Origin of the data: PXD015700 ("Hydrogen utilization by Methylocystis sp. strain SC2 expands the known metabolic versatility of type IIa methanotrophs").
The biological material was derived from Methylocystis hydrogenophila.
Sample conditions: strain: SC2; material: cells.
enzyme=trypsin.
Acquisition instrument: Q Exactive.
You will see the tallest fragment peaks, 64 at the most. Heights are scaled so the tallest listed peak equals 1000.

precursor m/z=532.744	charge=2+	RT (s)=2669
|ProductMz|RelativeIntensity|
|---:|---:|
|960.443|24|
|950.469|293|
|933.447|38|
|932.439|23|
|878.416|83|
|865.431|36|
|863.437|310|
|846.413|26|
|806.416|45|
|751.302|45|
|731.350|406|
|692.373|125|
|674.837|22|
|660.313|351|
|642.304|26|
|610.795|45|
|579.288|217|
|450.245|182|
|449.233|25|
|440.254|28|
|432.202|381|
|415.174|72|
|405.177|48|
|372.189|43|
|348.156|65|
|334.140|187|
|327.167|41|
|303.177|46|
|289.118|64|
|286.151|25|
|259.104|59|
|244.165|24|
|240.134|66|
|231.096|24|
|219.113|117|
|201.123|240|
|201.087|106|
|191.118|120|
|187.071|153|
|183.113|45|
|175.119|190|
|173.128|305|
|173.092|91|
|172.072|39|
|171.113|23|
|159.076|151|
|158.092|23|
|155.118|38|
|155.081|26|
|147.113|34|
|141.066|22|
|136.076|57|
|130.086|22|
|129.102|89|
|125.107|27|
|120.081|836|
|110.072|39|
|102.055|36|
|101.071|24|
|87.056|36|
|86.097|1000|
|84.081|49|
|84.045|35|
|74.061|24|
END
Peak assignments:
* 175.119 = y_1
* 432.202 = y_3
* 660.313 = y_5
* 731.350 = y_6
* 878.416 = y_7
* 187.071 = b_2
* 334.140 = b_3
* 405.177 = b_4
* 158.092 = y_1-NH3
* 415.174 = y_3-NH3
* 642.304 = y_5-H2O
* 159.076 = a_2
* 348.156 = int FAE
* 84.045 = Imm-E-H2O
* 102.055 = Imm-E
* 120.081 = Imm-F
Shortlist:
  DAFAEVPC[+57.0215]R - 0.99
Modifications: carbamidomethylation on C8
Molecular formula: C45H69N13O15S
Backbone bonds with an ion: 5 of 8
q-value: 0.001
Neutral mass: 1063.473 Da
Residues whose order the peaks leave open: D1-A2, E5-V6, P7-C8
Probable second peptide in the scan: LSGNLEFQR, 2+, precursor 532.28. Ions: b_2 201.123, y_2 303.177, b_4 372.189, y_3 450.245, y_4 579.288, y_5 692.373, y_6 806.416, y_7 863.437, y_8 950.469